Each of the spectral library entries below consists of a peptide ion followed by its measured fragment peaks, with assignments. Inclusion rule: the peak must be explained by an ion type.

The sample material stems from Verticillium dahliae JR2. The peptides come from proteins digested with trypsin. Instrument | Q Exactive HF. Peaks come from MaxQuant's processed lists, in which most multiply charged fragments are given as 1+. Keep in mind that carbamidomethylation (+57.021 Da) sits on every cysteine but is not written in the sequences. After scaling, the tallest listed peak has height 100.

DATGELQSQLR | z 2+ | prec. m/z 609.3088
86.097 18 immonium L/I
145.097 13 internal AT-CO
155.082 7 internal AT-H2O
159.077 59 a2+
173.092 14 internal AT
175.120 20 y1+
187.072 40 b2+
270.109 18 b3-H2O+
288.119 35 b3+
288.202 12 y2+
327.131 12 b4-H2O+
416.263 8 y3+
456.174 7 b5-H2O+
474.183 7 b5+
503.294 64 y4+
614.320 12 y5-NH3+
631.353 80 y5+
744.437 100 y6+
873.482 33 y7+
930.501 96 y8+
1013.533 8 y9-H2O+
1031.544 28 y9+
Match probability: 0.99

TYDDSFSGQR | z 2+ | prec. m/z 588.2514
84.045 2 immonium Q-NH3
101.072 5 immonium Q
136.076 16 immonium Y
175.119 6 y1+
237.123 100 a2+
265.119 11 b2+
279.097 4 internal YD
318.093 1 internal DDS
343.174 1 y3-NH3+
360.199 4 y3+
380.146 4 b3+
430.204 1 y4-NH3+
447.231 13 y4+
594.298 12 y5+
681.333 27 y6+
796.358 26 y7+
893.383 4 y8-H2O+
894.359 3 y8-NH3+
911.387 73 y8+
1074.446 3 y9+
Match probability: 0.99

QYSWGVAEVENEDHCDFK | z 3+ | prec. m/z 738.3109
157.098 21 internal GV
159.092 79 immonium W
201.087 43 internal AE
264.134 53 a2+
274.119 53 b2-H2O+
292.129 22 b2+
294.181 93 y2+
331.138 31 internal SWG
357.177 22 internal GVAE
569.237 34 y4+
604.246 41 b5-H2O+
646.764 23 y10++
703.319 48 b6-H2O+
706.297 62 y5+
774.357 31 b7-H2O+
821.326 30 y6+
824.848 28 y14++
903.397 48 b8-H2O+
950.363 41 y7+
1064.414 44 y8+
1176.421 19 y9-NH3+
1193.451 100 y9+
1292.512 61 y10+
1421.558 38 y11+
1492.598 74 y12+
Match probability: 0.99

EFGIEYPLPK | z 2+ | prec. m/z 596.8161
84.045 15 immonium E-H2O
84.081 14 immonium K-NH3
86.097 76 immonium L/I
102.055 11 a1+
120.081 67 immonium F
129.102 20 y1-H2O+
130.087 8 y1-NH3+
136.076 25 immonium Y
143.118 51 internal GI-CO
147.113 17 y1+
171.113 9 internal GI
183.149 11 internal PL-CO
211.144 7 internal PL
226.155 16 y2-H2O+
243.133 7 internal IE
244.166 100 y2+
249.123 65 a2+
259.108 34 b2-H2O+
277.118 4 b2+
293.113 8 internal EY
300.155 9 internal GIE
334.140 8 b3+
372.153 4 internal EYP-H2O
390.167 10 internal EYP
429.211 8 b4-H2O+
454.303 43 y4+
617.365 33 y5+
728.394 10 y6-H2O+
746.408 48 y6+
916.515 39 y8+
Match probability: 0.99